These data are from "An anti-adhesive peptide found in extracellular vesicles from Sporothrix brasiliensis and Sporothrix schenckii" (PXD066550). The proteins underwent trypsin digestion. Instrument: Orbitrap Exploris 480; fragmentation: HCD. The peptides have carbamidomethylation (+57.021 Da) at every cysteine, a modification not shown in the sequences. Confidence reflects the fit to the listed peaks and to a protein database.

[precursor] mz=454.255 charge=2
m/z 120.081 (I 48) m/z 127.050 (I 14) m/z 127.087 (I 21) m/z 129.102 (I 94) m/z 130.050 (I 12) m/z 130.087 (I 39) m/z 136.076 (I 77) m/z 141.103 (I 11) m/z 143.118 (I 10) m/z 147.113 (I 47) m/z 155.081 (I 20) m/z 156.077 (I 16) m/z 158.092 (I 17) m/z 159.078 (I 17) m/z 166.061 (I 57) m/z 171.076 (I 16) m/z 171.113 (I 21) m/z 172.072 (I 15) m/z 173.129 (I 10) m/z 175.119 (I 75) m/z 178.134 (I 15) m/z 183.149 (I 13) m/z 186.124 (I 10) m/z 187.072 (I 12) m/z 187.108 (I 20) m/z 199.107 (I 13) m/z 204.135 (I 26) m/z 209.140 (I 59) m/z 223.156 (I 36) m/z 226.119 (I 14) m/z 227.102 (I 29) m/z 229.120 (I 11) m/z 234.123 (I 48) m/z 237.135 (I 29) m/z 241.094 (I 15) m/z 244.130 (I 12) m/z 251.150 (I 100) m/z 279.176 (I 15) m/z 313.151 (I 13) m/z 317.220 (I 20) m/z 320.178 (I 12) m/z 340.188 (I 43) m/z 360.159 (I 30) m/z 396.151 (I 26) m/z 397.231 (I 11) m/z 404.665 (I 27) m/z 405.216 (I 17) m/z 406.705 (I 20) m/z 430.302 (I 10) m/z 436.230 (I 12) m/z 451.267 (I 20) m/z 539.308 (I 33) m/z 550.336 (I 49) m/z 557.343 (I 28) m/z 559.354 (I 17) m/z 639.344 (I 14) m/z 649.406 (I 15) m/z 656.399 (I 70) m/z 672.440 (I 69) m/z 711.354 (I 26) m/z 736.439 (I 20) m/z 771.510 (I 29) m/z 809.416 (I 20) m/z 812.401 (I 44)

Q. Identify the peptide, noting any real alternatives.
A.
1. GNSVVLYR [almost certain]

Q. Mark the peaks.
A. {"y1": 175.12, "y3": 451.27, "y4": 550.34, "y5": 649.41, "y6": 736.44, "b2": 172.07, "y1-NH3": 158.09, "b3-H2O": 241.09, "imm Y": 136.08}

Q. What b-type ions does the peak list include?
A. b2.